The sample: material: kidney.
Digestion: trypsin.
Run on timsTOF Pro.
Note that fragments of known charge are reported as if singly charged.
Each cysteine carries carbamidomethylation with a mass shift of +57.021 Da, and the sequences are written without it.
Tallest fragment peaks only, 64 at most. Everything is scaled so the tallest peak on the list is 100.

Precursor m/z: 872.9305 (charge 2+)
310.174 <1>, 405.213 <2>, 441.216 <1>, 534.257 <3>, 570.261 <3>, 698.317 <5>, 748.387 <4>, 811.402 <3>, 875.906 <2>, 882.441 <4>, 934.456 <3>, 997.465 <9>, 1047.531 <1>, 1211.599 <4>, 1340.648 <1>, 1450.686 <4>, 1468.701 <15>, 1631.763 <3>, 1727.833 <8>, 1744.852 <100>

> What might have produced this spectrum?
LYQEK(+86.04)DALQEMYK
Assignment confidence: good, 90%
Not ruled out: n/a

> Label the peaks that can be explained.
y2 +YK (310.174), y3 +M (441.216), y4 +E (570.261), y5 +Q (698.317), y6 +L (811.402), y7 +A (882.441), y8 +D (997.465), y9 +K(+86.04) (1211.599), y10 +E (1340.648), y11 +Q (1468.701), y12 +Y (1631.763), b3 +LYQ (405.213), b4 +E (534.257), b5 +K(+86.04) (748.387), b7 +DA (934.456), b8 +L (1047.531), y11-H2O (1450.686), prec (1744.852)